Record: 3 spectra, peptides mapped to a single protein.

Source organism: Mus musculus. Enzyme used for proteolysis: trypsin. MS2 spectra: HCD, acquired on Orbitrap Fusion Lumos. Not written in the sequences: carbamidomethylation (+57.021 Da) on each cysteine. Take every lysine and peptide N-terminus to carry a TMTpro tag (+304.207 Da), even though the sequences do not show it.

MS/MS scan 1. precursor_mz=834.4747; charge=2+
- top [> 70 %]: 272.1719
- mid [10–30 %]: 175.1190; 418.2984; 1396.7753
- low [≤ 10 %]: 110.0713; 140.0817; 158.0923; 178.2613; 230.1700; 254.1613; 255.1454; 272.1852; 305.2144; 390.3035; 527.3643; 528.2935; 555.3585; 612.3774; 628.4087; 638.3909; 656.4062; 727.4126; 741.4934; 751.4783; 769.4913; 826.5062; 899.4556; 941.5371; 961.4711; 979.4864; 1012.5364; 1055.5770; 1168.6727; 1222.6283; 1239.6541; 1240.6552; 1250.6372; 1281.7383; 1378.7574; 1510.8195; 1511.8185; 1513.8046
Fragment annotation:
175.12	y1
272.17	y2
727.41	y6
899.46	y8
1012.54	y9
1250.64	y11
418.30	b1
555.36	b2
656.41	b3
769.49	b4
826.51	b5
941.54	b6
1055.58	b7
528.29	b7²⁺
1168.67	b8
1281.74	b9
1396.78	b10
158.09	y1-NH3
254.16	y2-H2O
255.15	y2-NH3
638.39	b3-H2O
751.48	b4-H2O
1378.76	b10-H2O
390.30	a1
527.36	a2
628.41	a3
741.49	a4
110.07	immonium H
305.21	whole tag
Proposed peptide: LHTLGDNLLDPR, 0.99

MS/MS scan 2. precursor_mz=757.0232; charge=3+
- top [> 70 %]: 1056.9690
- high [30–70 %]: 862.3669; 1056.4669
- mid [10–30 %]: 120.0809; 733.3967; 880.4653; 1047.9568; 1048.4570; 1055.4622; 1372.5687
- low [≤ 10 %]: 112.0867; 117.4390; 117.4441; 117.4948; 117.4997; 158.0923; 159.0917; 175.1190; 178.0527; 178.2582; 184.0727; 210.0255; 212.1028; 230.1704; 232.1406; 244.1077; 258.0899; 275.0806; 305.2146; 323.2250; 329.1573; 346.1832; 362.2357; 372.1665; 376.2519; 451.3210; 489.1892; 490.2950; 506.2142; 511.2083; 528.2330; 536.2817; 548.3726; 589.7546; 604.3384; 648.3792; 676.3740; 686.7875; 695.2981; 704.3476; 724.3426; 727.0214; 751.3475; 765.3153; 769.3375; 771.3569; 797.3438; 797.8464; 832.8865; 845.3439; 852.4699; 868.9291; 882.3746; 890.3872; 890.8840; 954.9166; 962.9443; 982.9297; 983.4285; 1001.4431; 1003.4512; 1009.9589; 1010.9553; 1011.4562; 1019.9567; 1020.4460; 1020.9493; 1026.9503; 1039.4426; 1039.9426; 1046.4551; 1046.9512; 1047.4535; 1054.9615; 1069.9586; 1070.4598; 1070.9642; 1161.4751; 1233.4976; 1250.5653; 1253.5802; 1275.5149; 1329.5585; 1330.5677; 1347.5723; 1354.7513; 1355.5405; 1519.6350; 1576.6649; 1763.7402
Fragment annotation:
175.12	y1
232.14	y2
346.18	y3
506.21	y4
765.32	y6
862.37	y7
589.75	y9²⁺
695.30	y11²⁺
797.34	y13²⁺
890.39	y14²⁺
362.24	b1
490.30	b2
676.37	b3
733.40	b4
880.47	b5
704.35	b9²⁺
832.89	b11²⁺
158.09	y1-NH3
329.16	y3-NH3
489.19	y4-NH3
845.34	y7-NH3
1001.44	y8-NH3
1161.48	y9-NH3
1275.51	y10-NH3
1372.57	y11-NH3
686.79	y11-NH3²⁺
1519.64	y12-NH3
1576.66	y13-NH3
1010.96	b14-NH3²⁺
648.38	a3
852.47	a5
751.35	precursor-NH3³⁺
372.17	int QWG
528.23	int PNCR
112.09	immonium R-NH3
120.08	immonium F
159.09	immonium W
305.21	whole tag
890.88	y14²⁺ iso1
1011.46	b14-NH3²⁺ iso1
Proposed peptide: GQWGFPNCRPCVCNGR, 0.99

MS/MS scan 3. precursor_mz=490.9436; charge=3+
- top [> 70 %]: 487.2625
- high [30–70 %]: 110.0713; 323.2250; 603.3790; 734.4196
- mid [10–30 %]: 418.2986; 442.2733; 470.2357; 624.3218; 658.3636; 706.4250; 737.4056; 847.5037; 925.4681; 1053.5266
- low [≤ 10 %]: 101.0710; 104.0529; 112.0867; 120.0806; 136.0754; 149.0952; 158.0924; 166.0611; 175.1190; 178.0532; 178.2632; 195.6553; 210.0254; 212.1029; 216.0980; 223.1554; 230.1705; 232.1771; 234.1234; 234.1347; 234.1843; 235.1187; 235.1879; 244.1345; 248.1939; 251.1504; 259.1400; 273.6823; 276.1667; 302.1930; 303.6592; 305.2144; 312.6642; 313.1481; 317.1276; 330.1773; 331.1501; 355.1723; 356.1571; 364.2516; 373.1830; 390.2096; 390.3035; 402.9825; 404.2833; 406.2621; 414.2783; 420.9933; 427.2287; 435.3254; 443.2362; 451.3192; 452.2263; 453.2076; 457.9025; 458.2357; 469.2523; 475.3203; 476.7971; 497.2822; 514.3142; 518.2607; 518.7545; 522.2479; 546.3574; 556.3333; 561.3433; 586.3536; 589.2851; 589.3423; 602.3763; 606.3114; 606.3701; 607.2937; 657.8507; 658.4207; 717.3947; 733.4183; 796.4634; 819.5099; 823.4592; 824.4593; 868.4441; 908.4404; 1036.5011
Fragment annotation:
175.12	y1
276.17	y2
390.21	y3
487.26	y4
244.13	y4²⁺
624.32	y5
312.66	y5²⁺
737.41	y6
868.44	y7
925.47	y8
1053.53	y9
418.30	b1
546.36	b2
603.38	b3
734.42	b4
847.50	b5
158.09	y1-NH3
259.14	y2-NH3
373.18	y3-NH3
469.25	y4-H2O
470.24	y4-NH3
606.31	y5-H2O
607.29	y5-NH3
303.66	y5-H2O²⁺
908.44	y8-NH3
1036.50	y9-NH3
518.26	y9-H2O²⁺
518.75	y9-NH3²⁺
586.35	b3-NH3
717.39	b4-NH3
390.30	a1
706.43	a4
819.51	a5
212.10	int PN
216.10	int NT
223.16	int LH-CO
235.12	int HP
251.15	int LH
313.15	int PNT
317.13	int QGM
101.07	immonium Q
104.05	immonium M
110.07	immonium H
112.09	immonium R-NH3
305.21	whole tag
Proposed peptide: IQGMLHPNTR, 0.99

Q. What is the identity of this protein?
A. Laminin subunit beta-2 (Lamb2, Q61292).